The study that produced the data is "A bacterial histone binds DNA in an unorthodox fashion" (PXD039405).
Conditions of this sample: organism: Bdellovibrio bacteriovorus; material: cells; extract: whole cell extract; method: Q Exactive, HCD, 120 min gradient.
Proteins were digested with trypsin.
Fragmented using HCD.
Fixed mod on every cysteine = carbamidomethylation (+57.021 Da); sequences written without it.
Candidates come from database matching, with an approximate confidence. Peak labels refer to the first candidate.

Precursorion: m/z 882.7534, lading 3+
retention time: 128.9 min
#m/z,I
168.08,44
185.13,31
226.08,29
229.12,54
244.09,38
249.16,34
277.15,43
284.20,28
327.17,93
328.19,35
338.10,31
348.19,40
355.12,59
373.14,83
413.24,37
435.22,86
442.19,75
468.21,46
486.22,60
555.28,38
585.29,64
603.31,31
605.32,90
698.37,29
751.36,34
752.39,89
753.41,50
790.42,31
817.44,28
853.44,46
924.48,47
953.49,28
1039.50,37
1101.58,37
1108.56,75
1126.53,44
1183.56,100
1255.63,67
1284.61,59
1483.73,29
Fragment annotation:
  348.19 y3 +SNK
  435.22 y4 +S
  605.32 y6 +GL
  752.39 y7 +F
  853.44 y8 +T
  924.48 y9 +A
  1039.50 y10 +D
  1126.53 y11 +S
  1183.56 y12 +G
  1284.61 y13 +T
  244.09 b2 +EN
  373.14 b3 +E
  486.22 b4 +I
  585.29 b5 +V
  698.37 b6 +I
  226.08 b2-H2O
  355.12 b3-H2O
  468.21 b4-H2O
Leading candidate: ENEIVIGEYDSLTGSDATFGLSSNK 0.99
Mods: none
Molecular formula: C113H176N28O45
Error: +1.5 ppm
Explained intensity: 52%
Bonds covered: 15 of 24
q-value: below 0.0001
Precursor neutral mass: 2645.238 Da